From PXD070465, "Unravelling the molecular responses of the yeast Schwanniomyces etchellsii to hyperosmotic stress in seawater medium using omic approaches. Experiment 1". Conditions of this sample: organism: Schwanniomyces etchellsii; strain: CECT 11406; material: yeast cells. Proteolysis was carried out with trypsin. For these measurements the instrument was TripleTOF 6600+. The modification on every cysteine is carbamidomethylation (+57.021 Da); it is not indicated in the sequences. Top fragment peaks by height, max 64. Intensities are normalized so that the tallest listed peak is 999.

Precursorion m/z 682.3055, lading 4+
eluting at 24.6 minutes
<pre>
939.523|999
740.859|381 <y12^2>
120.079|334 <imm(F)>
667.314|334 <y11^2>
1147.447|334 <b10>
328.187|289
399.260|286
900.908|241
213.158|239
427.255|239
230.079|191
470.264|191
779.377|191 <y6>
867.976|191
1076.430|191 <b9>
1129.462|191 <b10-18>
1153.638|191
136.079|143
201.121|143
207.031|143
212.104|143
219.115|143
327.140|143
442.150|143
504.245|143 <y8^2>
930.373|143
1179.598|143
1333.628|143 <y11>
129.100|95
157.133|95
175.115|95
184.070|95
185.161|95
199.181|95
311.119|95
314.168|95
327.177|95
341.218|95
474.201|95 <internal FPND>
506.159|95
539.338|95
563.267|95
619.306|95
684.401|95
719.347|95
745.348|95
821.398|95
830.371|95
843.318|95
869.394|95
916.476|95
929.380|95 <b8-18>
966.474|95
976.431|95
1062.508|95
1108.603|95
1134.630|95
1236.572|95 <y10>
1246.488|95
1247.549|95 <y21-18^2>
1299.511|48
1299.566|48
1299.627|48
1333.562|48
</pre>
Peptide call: TLHDDYDSEAVFPNDDIFQGHYK
Reliability: 0.90
Chemical formula: C122H168N30O42
Calculated mass: 2725.1932 Da
Error: -0.1 ppm
Explained intensity: 27%
Order not fixed by the main ion series: T1-E9, N14-D15, D16-I17, F18-K23